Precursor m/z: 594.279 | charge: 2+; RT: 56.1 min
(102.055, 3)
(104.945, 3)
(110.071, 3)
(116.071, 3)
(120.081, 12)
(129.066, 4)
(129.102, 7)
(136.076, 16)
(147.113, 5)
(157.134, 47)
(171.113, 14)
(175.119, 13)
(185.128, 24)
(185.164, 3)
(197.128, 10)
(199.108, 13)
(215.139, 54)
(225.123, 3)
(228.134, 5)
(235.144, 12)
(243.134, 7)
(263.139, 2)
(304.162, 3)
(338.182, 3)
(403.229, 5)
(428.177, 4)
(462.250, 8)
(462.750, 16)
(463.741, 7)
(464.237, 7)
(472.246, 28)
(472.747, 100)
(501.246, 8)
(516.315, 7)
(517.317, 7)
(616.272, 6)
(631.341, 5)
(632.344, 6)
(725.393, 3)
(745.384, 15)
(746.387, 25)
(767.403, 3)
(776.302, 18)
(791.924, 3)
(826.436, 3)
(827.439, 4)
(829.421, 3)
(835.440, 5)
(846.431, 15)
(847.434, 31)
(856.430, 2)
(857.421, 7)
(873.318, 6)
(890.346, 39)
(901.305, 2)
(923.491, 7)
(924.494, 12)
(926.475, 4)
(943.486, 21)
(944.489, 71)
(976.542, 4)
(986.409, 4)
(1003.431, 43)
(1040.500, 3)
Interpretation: AILNC(+57.02)DYYR, probability 99%
Elemental formula: C52H78N14O16S | Backbone bonds with an ion: 7 of 8 | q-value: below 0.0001 | Measured neutral mass: 1186.543 Da | Residues the ladder does not order: A1-I2
Peak labels: 175.12 -> y1 +R, 338.18 -> y2 +Y, 501.25 -> y3 +Y, 616.27 -> y4 +D, 776.30 -> y5 +C(+57.02), 890.35 -> y6 +N, 1003.43 -> y7 +L, 185.13 -> b2 +AI, 873.32 -> y6-NH3, 986.41 -> y7-NH3, 157.13 -> a2, 136.08 -> imm Y
Apparently also in the isolation window: EIPTNDLVER (2+), giving 243.13 -> b2, 304.16 -> y2, 403.23 -> y3, 516.32 -> y4, 631.34 -> y5, 745.38 -> y6, 846.43 -> y7, 943.49 -> y8

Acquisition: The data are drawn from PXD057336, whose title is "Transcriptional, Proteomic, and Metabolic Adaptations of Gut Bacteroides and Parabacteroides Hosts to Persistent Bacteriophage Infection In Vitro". Digestion of the proteins employed trypsin. Acquired on Orbitrap Exploris 480 with HCD.